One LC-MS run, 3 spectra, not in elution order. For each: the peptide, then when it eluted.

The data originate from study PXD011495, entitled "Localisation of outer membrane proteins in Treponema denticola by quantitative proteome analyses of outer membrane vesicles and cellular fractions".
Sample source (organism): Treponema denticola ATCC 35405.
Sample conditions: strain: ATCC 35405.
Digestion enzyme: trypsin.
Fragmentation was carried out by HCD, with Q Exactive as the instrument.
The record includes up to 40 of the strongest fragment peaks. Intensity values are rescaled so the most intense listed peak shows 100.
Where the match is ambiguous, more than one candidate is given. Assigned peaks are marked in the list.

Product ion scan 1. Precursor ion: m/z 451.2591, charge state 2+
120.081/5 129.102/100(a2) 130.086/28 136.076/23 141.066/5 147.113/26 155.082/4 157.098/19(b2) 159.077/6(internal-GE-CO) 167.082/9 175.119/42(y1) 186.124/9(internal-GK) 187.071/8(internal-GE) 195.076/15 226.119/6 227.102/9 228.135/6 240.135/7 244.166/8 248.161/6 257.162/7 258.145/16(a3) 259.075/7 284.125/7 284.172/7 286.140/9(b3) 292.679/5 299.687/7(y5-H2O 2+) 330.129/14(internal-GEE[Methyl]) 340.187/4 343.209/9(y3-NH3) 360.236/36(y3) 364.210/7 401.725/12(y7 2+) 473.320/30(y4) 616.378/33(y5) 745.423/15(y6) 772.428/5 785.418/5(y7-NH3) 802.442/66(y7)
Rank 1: VGEE[Methyl]IGKR [0.90]
Retention time: 23.9 min

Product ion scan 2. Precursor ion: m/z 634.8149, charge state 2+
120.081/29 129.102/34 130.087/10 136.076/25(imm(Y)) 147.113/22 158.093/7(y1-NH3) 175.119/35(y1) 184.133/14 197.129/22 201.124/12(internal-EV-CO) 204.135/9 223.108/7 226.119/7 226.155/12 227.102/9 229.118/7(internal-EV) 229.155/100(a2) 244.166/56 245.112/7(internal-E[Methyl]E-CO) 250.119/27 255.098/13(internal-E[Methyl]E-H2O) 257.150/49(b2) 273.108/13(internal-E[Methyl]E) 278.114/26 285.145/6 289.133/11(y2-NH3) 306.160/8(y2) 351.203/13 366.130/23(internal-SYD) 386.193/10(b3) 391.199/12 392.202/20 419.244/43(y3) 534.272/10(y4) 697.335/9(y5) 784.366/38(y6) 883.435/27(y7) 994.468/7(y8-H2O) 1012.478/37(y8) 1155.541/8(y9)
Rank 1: IE[Methyl]EVSYDIMR [0.90]
Retention time: 64.5 min

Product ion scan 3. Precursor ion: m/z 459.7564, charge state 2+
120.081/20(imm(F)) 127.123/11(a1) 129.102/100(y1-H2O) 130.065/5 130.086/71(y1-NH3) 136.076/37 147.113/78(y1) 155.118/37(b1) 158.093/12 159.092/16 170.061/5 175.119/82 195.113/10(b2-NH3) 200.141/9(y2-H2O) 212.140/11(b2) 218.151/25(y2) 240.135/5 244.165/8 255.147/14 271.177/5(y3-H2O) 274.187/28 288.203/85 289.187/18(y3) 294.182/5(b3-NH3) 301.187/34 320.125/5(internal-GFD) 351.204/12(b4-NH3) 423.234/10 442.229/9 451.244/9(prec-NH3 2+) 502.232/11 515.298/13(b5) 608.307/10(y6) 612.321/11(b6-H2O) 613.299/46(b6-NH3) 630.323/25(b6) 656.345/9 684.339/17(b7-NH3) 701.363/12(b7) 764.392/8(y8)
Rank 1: [Delta:H(2)C(2)]-KGVGFDAAK [0.90]
Retention time: 30.0 min